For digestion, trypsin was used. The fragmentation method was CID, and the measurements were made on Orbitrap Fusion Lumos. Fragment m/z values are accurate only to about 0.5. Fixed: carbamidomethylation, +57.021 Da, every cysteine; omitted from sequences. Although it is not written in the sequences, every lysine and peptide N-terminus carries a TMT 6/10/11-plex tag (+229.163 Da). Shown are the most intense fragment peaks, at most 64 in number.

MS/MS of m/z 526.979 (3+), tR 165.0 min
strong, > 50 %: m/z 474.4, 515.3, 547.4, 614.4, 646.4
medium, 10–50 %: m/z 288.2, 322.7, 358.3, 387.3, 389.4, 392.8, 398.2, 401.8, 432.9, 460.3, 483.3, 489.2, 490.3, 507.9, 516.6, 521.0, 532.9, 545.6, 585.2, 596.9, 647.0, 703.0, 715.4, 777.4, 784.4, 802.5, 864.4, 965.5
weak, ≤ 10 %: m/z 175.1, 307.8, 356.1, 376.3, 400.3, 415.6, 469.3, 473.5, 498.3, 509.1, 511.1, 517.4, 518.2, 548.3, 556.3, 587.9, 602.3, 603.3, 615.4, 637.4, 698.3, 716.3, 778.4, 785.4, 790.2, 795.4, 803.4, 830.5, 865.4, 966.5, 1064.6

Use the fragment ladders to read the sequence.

The precursor ion at m/z 526.979 carries charge 3+, so its neutral mass is 1577.915 Da.

y series (read from the C-terminus; start 19.018, water plus a proton):
y1 175.1: +156.1 = R
y2 288.2: +113.1 = L/I
y3 387.3: +99.1 = V
y4 515.3: +128.0 = Q
y5 614.4: +99.1 = V
y6 777.4: +163.0 = Y
y7 864.4: +87.0 = S
Spacing between the final y ion and MH+: 714.5 = a gap that could be K(+229.16) + Q, after taking off the terminal +229.16

For the b series, read from the N-terminus and start from a proton (1.007):
b2 400.3: +399.3 = a gap that could be A + V, or G + L/I, after taking off the terminal +229.16
b3 547.4: +147.1 = F
b5 715.4: +168.0 = a gap that could be A + P
b6 802.5: +87.1 = S
b7 965.5: +163.0 = Y
b8 1064.6: +99.1 = V

Result: [399.3]F[168.0]SYVQVLR, incomplete where a mass is shown. L is written for L/I.

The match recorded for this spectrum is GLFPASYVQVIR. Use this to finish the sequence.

[TMT6plex]-GL weighs 399.268, for the gap of 399.3.
PA weighs 168.090, for the gap of 168.0.
Its calculated mass is 1577.913 Da, and the precursor gives 1577.915.

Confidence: 99%
Interpreted peaks: {"474.4": "b7-H2O^2", "515.3": "y4", "614.4": "y5", "646.4": "b10^2", "547.4": "b3", "521.0": "p-H2O^3", "703.0": "b11^2", "784.4": "b6-H2O", "507.9": "y9-H2O^2", "387.3": "y3", "715.4": "b5", "288.2": "y2", "432.9": "y7^2", "965.5": "b7", "864.4": "y7", "777.4": "y6", "401.8": "b6^2", "358.3": "b5^2", "802.5": "b6", "532.9": "b8^2", "389.4": "y6^2", "392.8": "b6-H2O^2", "647.0": "y11^2", "596.9": "b9^2", "483.3": "b7^2", "307.8": "y5^2", "615.4": "y5 isotope", "175.1": "y1", "498.3": "y4-NH3", "548.3": "b3 isotope", "587.9": "b9-H2O^2", "785.4": "b6-H2O isotope", "966.5": "b7 isotope", "865.4": "y7 isotope", "637.4": "b10-H2O^2", "400.3": "b2", "716.3": "b5 isotope", "778.4": "y6 isotope", "803.4": "b6 isotope", "1064.6": "b8"}